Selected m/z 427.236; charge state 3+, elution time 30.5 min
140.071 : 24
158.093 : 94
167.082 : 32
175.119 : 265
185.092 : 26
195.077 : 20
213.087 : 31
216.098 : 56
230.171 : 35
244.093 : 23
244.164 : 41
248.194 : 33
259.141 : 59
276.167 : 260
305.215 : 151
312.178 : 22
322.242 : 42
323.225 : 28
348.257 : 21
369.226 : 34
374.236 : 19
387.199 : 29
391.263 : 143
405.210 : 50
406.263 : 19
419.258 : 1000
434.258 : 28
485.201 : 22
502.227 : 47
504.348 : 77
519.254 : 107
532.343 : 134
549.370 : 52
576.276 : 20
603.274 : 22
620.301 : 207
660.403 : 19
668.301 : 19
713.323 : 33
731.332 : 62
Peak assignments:
175.119	y1 +R
276.167	y2 +T
405.210	y3 +E
519.254	y4 +N
620.301	y5 +T
419.258	b1 +(tmtpro)-N
532.343	b2 +L
660.403	b3 +Q
158.093	y1-NH3
259.141	y2-NH3
387.199	y3-H2O
502.227	y4-NH3
603.274	y5-NH3
731.332	y6-NH3
391.263	a1
504.348	a2
216.098	int. TN
244.093	int. NE
305.215	cleaved tag
Ranked matches:
#1 (tmtpro)-NLQTNETR (99%)
Mods: a TMTpro tag on the N-terminus
Chemical formula: C46[13C]7H91N15[15N]2O19
Intensity explained: 82%
Bond coverage: 7 of 7
Order not shown by the fragments: none

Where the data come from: The sample derives from Rattus norvegicus. Sample details: material: whole brain. The proteins were cleaved with trypsin. Note that the data were acquired on Orbitrap Fusion with HCD fragmentation.